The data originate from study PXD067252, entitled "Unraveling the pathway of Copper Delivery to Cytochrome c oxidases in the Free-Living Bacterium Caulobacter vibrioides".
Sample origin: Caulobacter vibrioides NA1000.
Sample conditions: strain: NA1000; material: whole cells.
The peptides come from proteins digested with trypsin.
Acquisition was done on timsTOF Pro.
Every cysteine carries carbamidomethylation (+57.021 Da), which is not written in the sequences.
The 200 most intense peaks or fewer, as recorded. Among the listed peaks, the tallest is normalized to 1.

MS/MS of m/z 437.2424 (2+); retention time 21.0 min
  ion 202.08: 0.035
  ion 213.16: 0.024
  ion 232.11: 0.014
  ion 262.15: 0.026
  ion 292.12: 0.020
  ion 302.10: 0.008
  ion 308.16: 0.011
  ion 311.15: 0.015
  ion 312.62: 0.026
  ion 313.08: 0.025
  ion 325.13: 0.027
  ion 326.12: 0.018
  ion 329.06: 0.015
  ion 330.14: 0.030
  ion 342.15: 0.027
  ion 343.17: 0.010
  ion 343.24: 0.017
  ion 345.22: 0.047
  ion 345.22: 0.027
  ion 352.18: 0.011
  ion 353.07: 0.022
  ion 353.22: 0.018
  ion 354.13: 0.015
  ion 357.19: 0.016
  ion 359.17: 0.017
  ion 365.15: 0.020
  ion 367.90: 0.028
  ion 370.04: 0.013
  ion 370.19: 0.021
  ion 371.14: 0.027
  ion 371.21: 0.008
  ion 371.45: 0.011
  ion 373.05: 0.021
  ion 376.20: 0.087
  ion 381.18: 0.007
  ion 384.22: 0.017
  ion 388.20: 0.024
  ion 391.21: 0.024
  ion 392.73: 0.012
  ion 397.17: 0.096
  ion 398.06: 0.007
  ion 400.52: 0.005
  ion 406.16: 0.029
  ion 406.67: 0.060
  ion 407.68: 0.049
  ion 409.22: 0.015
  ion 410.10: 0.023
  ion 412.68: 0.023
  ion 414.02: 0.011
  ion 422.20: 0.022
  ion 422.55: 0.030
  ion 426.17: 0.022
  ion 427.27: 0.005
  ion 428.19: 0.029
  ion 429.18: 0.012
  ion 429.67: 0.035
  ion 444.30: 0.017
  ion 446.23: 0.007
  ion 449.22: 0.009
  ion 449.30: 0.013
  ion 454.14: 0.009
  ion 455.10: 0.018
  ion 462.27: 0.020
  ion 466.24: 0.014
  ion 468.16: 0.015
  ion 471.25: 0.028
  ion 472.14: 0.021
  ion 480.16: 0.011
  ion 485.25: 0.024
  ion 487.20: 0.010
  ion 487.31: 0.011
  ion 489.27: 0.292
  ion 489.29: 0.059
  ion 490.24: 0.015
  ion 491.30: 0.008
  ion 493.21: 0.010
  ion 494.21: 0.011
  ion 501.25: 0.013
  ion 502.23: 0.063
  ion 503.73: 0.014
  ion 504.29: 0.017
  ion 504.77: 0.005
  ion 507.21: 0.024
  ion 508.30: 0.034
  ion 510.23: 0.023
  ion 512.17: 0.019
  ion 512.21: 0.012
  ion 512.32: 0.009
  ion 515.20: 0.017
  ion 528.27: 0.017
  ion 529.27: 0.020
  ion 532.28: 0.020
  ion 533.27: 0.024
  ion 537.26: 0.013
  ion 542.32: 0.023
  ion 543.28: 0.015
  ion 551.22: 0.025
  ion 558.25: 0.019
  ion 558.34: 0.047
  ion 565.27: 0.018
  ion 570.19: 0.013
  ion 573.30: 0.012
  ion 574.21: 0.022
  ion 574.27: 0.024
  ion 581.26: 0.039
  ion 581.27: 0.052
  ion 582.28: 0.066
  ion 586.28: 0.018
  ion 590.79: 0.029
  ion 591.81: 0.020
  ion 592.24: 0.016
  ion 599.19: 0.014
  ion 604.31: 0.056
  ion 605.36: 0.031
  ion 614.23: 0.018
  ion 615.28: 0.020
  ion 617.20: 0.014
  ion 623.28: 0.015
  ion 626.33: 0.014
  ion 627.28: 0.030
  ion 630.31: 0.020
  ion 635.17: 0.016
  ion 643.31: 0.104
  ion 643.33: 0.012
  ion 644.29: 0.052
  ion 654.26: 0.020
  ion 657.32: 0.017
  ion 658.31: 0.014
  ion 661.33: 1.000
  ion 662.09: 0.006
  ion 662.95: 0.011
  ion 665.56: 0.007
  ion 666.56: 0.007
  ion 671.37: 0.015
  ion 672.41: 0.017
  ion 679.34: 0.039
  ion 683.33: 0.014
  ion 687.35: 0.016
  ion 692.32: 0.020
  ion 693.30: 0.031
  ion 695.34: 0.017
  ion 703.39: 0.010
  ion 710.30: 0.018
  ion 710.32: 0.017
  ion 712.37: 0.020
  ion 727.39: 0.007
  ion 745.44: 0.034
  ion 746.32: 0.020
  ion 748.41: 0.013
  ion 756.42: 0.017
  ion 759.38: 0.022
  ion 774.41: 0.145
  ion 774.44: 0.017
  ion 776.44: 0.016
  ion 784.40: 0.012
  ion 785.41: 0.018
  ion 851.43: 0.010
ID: VIGDLNSR, probability 99%
Modified residues: none
Monoisotopic mass: 872.4716 Da
Error: -1.5 ppm
Intensity explained: 38%
Source protein: Elongation factor G (fusA, B8H414)
Location: 620-627
Organism: Caulobacter vibrioides
Precursor neutral mass: 872.470 Da
Termini: one end was not made by the enzyme
Residues whose order the peaks leave open: S7-R8
Assignments:
b(2): 213.16
y(2): 262.15
y(3)-NH3: 359.17
y(3): 376.20
y(4): 489.27
y(5)-H2O: 586.28
y(5): 604.31
y(6)-H2O: 643.31
y(6)-NH3: 644.29
y(6): 661.33
y(7): 774.41